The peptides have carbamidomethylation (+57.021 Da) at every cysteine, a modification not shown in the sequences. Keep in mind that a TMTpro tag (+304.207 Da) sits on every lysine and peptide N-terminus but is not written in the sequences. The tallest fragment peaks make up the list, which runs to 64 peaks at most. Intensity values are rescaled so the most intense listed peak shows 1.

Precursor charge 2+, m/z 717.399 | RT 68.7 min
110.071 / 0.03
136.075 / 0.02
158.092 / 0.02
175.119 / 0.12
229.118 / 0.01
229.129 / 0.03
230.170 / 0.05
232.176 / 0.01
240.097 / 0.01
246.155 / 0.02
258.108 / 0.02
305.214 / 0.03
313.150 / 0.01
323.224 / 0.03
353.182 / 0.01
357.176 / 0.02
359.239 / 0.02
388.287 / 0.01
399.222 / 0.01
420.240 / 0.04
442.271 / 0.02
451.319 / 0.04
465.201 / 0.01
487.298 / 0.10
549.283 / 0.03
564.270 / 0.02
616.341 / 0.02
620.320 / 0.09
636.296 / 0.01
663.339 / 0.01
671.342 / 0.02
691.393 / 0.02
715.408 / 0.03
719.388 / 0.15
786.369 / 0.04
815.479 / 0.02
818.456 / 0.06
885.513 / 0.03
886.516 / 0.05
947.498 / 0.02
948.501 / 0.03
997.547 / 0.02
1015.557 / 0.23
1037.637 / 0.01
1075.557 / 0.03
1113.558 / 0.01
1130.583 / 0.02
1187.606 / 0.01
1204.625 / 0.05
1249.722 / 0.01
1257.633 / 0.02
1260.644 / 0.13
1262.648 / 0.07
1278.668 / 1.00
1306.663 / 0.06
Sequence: DEAVVEQIAR
Confidence in the match: 99%
Formula: C55[13C]7H105N15[15N]2O21
Bond coverage: 9 of 9
Protein: Myb-binding protein 1A (Mybbp1a, Q7TPV4)
Precursor neutral mass: 1432.783 Da
Order not fixed by the main ion series: none
Peak identities: y1 175.119; y2 246.155; y3 359.239; y4 487.298; y5 616.341; y6 715.408; y8 885.513; b1 420.240; b2 549.283; b3 620.320; b4 719.388; b5 818.456; b6 947.498; b7 1075.557; y1-17 158.092; y2-17 229.129; a4 691.393; internal-VEQ 357.176; internal-EAVV 399.222; intact tag 305.214

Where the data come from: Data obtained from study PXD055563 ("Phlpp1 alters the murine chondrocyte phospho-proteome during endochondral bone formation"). The sample was sourced from Mus musculus. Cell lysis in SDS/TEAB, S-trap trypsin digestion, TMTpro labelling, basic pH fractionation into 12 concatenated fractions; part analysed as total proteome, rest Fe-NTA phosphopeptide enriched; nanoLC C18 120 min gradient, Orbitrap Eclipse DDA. Experimental condition: material: chondrocytes; extract: total protein (unenriched); fraction: 11. The proteins underwent trypsin digestion.